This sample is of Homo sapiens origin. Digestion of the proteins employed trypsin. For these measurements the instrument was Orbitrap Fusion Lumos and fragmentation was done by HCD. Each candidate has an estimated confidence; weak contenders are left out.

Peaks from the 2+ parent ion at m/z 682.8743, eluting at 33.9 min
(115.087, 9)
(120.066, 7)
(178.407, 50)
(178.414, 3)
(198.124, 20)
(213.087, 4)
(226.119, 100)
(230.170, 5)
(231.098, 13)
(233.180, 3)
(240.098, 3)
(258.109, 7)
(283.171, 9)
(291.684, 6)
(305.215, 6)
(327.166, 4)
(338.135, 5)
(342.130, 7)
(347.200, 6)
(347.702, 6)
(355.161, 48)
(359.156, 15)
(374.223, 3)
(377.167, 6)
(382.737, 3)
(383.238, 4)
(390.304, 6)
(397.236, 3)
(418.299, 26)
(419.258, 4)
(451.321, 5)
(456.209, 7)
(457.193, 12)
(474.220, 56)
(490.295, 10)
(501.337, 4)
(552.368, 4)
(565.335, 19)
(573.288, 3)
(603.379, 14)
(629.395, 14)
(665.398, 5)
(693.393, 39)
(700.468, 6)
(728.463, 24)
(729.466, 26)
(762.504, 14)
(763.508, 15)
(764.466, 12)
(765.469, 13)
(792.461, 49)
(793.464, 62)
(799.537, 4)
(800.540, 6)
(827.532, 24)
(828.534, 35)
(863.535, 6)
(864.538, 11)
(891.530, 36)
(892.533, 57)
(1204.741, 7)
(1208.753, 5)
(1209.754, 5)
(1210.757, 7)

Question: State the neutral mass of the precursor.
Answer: The neutral mass is 1363.734 Da, from (m/z − 1.00728) × 2.

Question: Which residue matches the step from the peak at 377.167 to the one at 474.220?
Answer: Between the peaks lies a gap of 97.053, matching proline (P), for which the residue mass is 97.053.

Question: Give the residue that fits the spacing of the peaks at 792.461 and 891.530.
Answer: The residue matching the gap of 99.069 is valine (V), residue mass 99.068.

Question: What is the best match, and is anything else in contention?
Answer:
  [+304.2071]-LM[+15.9949]QVVPQET - 99%

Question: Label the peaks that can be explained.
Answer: 474.220 y4 | 792.461 b4 | 355.161 int PQE | 693.393 b3 | 891.530 b5 | 418.299 b1 | 728.463 b4-CH4SO | 827.532 b5-CH4SO | 565.335 b2 | 359.156 y3-H2O | 629.395 b3-CH4SO | 231.098 y2-H2O | 457.193 y4-NH3 | 764.466 a4 | 456.209 y4-H2O | 120.066 y1 | 305.215 cleaved tag | 863.535 a5 | 377.167 y3 | 390.304 a1 | 665.398 a3 | 501.337 b2-CH4SO | 573.288 y5